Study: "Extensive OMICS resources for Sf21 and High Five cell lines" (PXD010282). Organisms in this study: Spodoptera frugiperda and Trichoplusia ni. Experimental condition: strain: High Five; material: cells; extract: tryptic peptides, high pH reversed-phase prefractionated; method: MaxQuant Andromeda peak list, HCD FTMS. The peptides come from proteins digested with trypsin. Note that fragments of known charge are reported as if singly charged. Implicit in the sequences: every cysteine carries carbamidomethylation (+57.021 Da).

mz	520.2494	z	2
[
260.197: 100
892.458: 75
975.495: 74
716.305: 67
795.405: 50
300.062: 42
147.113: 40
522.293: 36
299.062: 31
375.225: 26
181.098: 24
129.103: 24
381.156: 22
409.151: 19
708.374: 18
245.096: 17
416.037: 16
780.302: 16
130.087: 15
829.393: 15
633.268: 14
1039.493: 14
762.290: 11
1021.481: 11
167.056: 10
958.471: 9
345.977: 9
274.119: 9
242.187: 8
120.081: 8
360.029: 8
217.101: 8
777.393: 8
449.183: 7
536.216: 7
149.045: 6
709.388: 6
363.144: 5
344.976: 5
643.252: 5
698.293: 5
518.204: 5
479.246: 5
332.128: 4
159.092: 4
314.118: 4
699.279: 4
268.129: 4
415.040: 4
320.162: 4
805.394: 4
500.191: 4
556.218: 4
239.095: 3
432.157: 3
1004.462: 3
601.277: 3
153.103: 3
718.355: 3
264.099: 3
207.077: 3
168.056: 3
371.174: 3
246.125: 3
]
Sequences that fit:
* M(ox)PSWFDLK [near certain, 99%]
Molecular formula: C49H70N10O13S | Mass error: -0.2 ppm | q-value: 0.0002 | Species: Trichoplusia ni | Observed mass: 1038.484 Da
Peak identities:
[
260.197: 100 (y2)
892.458: 75 (y7)
975.495: 74 (?)
716.305: 67 (b6-CH4SO)
795.405: 50 (y6)
300.062: 42 (?)
147.113: 40 (y1)
522.293: 36 (y4)
299.062: 31 (?)
375.225: 26 (y3)
181.098: 24 (b2-CH4SO)
129.103: 24 (y1-H2O)
381.156: 22 (?)
409.151: 19 (?)
708.374: 18 (y5)
245.096: 17 (b2)
416.037: 16 (?)
780.302: 16 (b6)
130.087: 15 (y1-NH3)
829.393: 15 (b7-CH4SO)
633.268: 14 (internal PSWFD)
1039.493: 14 (parent)
762.290: 11 (b6-H2O)
1021.481: 11 (?)
167.056: 10 (?)
958.471: 9 (?)
345.977: 9 (?)
274.119: 9 (internal SW)
242.187: 8 (y2-H2O)
120.081: 8 (Imm-F)
360.029: 8 (?)
217.101: 8 (a2)
777.393: 8 (y6-H2O)
449.183: 7 (internal WFD)
536.216: 7 (internal SWFD)
149.045: 6 (?)
709.388: 6 (?)
363.144: 5 (?)
344.976: 5 (?)
643.252: 5 (?)
698.293: 5 (?)
518.204: 5 (b4)
479.246: 5 (?)
332.128: 4 (b3)
159.092: 4 (Imm-W)
314.118: 4 (b3-H2O)
699.279: 4 (?)
268.129: 4 (b3-CH4SO)
415.040: 4 (?)
320.162: 4 (?)
805.394: 4 (?)
500.191: 4 (?)
556.218: 4 (?)
239.095: 3 (?)
432.157: 3 (?)
1004.462: 3 (?)
601.277: 3 (b5-CH4SO)
153.103: 3 (?)
718.355: 3 (?)
264.099: 3 (?)
207.077: 3 (?)
168.056: 3 (?)
371.174: 3 (internal PSW)
246.125: 3 (internal SW-CO)
]